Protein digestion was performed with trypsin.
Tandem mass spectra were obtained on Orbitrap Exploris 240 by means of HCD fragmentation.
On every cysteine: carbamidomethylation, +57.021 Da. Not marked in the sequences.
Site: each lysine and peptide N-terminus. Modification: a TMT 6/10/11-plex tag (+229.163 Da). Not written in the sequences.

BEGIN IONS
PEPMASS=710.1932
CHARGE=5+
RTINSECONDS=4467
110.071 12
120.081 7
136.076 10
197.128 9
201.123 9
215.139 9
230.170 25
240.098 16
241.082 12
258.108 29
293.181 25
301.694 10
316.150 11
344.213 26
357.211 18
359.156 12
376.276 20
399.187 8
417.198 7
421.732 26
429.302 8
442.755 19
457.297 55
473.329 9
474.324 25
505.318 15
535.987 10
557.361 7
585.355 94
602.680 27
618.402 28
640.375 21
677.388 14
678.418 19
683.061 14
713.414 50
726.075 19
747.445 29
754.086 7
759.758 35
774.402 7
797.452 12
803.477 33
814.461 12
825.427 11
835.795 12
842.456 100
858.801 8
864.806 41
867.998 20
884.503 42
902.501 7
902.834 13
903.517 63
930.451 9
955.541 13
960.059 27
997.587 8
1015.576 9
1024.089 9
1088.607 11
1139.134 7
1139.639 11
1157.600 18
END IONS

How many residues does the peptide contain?
It has 25 residues.

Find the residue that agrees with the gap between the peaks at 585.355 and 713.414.
The separation is 128.059, consistent with glutamine (Q) at residue mass 128.059.

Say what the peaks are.
110.071: imm. H | 197.128: int(LT-H2O) | 201.123: int(IS) | 215.139: int(LT) | 230.170: whole tag | 240.098: int(QE-H2O) | 258.108: int(QE) | 316.150: int(ISD) | 344.213: b1 | 359.156: int(TEQ) | 376.276: y1 | 417.198: int(SDLT) | 429.302: a2 | 442.755: y5^2+ | 457.297: b2 | 505.318: y2 | 535.987: y10^3+ | 557.361: a3 | 585.355: b3 | 602.680: y12^3+ | 618.402: y3 | 640.375: y13^3+ | 683.061: y14^3+ | 713.414: b4 | 726.075: y15^3+ | 747.445: y4 | 759.758: y16^3+ | 797.452: y17^3+ | 803.477: y10^2+ | 814.461: a5 | 825.427: b5-NH3 | 835.795: y18^3+ | 842.456: b5 | 864.806: y19^3+ | 867.998: y11^2+ | 884.503: y5 | 902.501: y20^3+ | 902.834: y20^3+ 13C | 903.517: y12^2+ | 955.541: b6 | 960.059: y13^2+ | 997.587: y6 | 1015.576: y14-NH3^2+ | 1024.089: y14^2+ | 1088.607: y15^2+ | 1139.134: y16^2+ | 1139.639: y16^2+ 13C | 1157.600: b8

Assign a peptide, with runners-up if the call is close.
NLQQEISDLTEQIAEGGKHIHELEK [secure]

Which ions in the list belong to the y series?
y1, y2, y3, y4, y5, y6, y10, y11, y12, y13, y14, y15, y16, y17, y18, y19 and y20.

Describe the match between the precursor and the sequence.
Calculated m/z: 710.1932; error: -0.1 ppm.